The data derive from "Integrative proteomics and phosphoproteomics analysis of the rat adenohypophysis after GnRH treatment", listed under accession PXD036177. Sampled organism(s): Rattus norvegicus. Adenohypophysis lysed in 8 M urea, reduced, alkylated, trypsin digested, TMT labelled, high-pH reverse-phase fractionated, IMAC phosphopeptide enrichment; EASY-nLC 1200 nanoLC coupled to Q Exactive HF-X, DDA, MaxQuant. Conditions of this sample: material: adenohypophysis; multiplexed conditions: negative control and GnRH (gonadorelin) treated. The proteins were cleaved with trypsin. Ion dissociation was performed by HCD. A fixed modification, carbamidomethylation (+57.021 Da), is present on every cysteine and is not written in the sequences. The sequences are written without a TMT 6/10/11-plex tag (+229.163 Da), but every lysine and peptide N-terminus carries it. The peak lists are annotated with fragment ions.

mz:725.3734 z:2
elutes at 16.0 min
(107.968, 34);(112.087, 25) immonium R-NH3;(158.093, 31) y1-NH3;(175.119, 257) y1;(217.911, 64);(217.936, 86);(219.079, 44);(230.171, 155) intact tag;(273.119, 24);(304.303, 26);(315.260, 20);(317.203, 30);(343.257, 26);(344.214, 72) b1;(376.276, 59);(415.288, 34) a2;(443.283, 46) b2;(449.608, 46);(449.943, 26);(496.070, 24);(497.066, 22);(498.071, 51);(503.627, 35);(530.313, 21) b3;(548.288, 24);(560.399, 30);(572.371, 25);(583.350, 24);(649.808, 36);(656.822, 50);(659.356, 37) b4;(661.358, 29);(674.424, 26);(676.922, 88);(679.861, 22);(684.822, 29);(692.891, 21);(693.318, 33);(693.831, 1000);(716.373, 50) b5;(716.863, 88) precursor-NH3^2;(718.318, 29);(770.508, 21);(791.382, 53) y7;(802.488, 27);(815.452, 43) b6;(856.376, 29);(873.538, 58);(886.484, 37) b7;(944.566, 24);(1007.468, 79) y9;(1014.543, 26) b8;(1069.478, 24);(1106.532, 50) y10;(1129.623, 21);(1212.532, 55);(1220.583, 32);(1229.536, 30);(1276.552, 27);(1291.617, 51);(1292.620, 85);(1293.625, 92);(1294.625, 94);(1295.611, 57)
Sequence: NVSEGVAQCTR
Certainty: 99%
Mods: only the fixed ones
Mass error: +5.4 ppm
Intensity explained: 28%
Precursor neutral mass: 1448.732 Da
Residues the ladder does not order: C9-T10